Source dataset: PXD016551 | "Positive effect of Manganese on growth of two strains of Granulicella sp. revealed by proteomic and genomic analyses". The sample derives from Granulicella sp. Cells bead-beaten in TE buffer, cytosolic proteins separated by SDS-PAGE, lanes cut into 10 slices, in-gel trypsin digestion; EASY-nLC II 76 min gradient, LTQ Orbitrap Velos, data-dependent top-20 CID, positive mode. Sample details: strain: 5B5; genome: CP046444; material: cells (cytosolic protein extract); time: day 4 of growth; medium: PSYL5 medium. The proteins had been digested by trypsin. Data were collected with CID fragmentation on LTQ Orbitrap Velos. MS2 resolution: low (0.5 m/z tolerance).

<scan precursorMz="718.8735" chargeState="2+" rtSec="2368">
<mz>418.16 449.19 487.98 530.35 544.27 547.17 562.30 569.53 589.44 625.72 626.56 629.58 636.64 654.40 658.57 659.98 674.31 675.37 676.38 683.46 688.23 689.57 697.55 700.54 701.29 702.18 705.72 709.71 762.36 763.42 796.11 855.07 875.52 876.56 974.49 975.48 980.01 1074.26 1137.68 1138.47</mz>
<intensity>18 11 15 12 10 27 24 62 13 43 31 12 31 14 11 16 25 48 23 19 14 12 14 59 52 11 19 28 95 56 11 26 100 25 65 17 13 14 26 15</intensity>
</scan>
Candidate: GEIYVLSKEEGGR
Confidence: 0.99
Other candidates: nothing close
Chemical formula: C62H101N17O22
Mass error: +1.2 ppm
Share of listed intensity explained: 60%
Bond coverage: 8 of 12
Neutral mass: 1435.732 Da
Order not shown by the fragments: G1-E2, E10-R13
Assigned peaks:
418.16 y4
547.17 y5
675.37 y6
762.36 y7
875.52 y8
974.49 y9
487.98 y9^2
1137.68 y10
569.53 y10^2
625.72 y11^2
562.30 b5
544.27 b5-18
709.71 parent-18^2
676.38 y6 13C
763.42 y7 13C
876.56 y8 13C
975.48 y9 13C